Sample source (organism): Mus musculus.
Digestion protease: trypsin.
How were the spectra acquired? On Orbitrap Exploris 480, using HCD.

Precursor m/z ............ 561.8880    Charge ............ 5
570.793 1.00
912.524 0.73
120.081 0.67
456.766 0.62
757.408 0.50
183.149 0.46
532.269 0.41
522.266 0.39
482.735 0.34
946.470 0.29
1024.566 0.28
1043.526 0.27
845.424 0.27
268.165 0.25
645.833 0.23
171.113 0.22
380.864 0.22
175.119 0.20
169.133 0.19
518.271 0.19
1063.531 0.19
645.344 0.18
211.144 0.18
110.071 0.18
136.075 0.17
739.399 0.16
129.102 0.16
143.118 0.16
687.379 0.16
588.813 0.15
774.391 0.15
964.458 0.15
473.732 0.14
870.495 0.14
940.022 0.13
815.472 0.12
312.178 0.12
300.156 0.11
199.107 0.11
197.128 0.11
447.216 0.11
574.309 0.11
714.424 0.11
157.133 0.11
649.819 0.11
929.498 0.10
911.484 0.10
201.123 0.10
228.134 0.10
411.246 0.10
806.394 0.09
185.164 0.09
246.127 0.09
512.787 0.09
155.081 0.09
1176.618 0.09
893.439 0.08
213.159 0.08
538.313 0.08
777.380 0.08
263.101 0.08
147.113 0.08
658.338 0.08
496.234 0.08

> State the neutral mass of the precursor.
2804.404 Da, which is the difference m/z − 1.00728 multiplied by 5.

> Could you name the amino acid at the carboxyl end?
Residue: arginine (R).

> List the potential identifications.
GIDFHHVSAVLNFDLPPTAEAYVHR
Certainty: 99%

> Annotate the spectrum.
110.07 immonium H; 120.08 immonium F; 136.08 immonium Y; 143.12 a2; 171.11 b2; 175.12 y1; 183.15 internal LP-CO; 185.16 internal VL-CO; 199.11 internal PT; 211.14 internal LP; 213.16 internal VL; 228.13 internal LN; 263.10 internal DF; 312.18 y2; 380.86 y10^3; 411.25 y3; 447.22 b8^2; 482.74 b9^2; 522.27 y9^2; 532.27 b10^2; 570.79 y10^2; 574.31 y4; 588.81 b11^2; 645.34 y5; 645.83 b12^2; 774.39 y6; 806.39 b7; 845.42 y7; 946.47 y8; 964.46 b9; 1043.53 y9; 1063.53 b10; 1176.62 b11